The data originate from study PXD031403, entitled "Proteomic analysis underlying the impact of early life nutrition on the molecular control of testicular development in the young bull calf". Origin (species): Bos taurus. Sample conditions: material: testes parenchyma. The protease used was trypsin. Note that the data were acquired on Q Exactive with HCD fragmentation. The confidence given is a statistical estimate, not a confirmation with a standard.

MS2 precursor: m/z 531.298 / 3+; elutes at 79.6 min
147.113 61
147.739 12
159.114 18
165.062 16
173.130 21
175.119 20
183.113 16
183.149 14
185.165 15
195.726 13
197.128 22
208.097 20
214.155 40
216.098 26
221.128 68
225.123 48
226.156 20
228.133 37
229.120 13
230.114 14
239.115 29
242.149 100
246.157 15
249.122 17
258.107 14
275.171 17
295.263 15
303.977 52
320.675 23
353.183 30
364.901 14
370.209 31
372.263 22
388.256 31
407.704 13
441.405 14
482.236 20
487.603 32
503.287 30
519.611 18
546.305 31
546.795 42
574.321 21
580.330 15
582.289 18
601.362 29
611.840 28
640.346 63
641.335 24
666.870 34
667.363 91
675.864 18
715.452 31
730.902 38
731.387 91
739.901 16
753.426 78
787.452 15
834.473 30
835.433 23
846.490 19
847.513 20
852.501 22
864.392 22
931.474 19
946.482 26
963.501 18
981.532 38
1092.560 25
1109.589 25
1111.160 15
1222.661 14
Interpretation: IQQLQEVLHDLQK
Confidence: 99%
Modified residues: none
Calculated monoisotopic mass: 1590.8730 Da
Intensity explained: 55%
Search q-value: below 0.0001
Measured neutral mass: 1590.872 Da
Order taken from the database: none
Ion assignments: 147.113 [y1] | 214.155 [a2] | 225.123 [b2-NH3] | 229.120 [internal EV] | 230.114 [internal QE-CO] | 242.149 [b2] | 258.107 [internal QE] | 275.171 [y2] | 320.675 [y5²⁺] | 353.183 [b3-NH3] | 370.209 [b3] | 388.256 [y3] | 503.287 [y4] | 546.305 [y9-H2O²⁺] | 546.795 [y9-NH3²⁺] | 611.840 [y10²⁺] | 640.346 [y5] | 666.870 [y11-H2O²⁺] | 667.363 [y11-NH3²⁺] | 675.864 [y11²⁺] | 730.902 [y12-H2O²⁺] | 731.387 [y12-NH3²⁺] | 739.901 [y12²⁺] | 753.426 [y6] | 834.473 [y7-H2O] | 852.501 [y7] | 981.532 [y8] | 1092.560 [y9-NH3] | 1109.589 [y9] | 1222.661 [y10]